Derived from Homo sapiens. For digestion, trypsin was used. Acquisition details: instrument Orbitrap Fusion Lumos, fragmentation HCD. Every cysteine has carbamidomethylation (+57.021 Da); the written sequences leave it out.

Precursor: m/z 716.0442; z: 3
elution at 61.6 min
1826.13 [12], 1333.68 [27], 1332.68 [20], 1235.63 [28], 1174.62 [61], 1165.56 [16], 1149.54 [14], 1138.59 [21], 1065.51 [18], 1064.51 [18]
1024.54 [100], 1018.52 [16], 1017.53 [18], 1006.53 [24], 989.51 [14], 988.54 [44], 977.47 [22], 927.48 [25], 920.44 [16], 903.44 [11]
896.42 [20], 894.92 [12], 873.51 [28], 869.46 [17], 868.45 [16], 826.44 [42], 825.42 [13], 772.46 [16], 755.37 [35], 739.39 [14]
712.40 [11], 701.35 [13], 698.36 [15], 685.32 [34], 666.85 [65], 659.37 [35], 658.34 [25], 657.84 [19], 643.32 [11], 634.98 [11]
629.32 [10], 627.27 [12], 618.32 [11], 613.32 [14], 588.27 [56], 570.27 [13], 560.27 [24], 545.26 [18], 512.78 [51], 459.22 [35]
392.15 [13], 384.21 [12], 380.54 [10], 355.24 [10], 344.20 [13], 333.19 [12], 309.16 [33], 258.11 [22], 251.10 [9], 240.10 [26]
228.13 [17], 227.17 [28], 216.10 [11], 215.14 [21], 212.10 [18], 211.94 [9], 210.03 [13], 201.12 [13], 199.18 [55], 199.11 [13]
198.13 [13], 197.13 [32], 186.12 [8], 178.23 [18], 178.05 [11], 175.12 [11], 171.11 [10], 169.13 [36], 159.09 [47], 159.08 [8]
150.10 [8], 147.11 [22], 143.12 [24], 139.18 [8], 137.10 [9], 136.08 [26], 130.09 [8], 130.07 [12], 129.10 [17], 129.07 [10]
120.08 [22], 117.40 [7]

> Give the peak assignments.
y3 +SLK(+8)	355.24
y5 +EE	613.32
y6 +V	712.40
y7 +N	826.44
y8 +T	927.48
y9 +P	1024.54
y9²⁺	512.78
y10 +N	1138.59
y11 +P	1235.63
y11²⁺	618.32
y12 +P	1332.68
y12²⁺	666.85
b2 +IL	227.17
y9-H2O	1006.53
y12-H2O²⁺	657.84
y12-NH3²⁺	658.34
y16-NH3²⁺	903.44
a2	199.18
internal-PPN	309.16
internal-PVF	344.20
internal-PVFD	459.22
internal-PVFDE	588.27
internal-PVFDEP	685.32
immonium F	120.08
y12+i	1333.68

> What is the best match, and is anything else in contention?
  ILPVFDEPPNPTNVEESLK(+8): 0.99

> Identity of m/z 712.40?
The ion y6 accounts for m/z 712.40: the last 6 residues (VEESLK), charge 1+.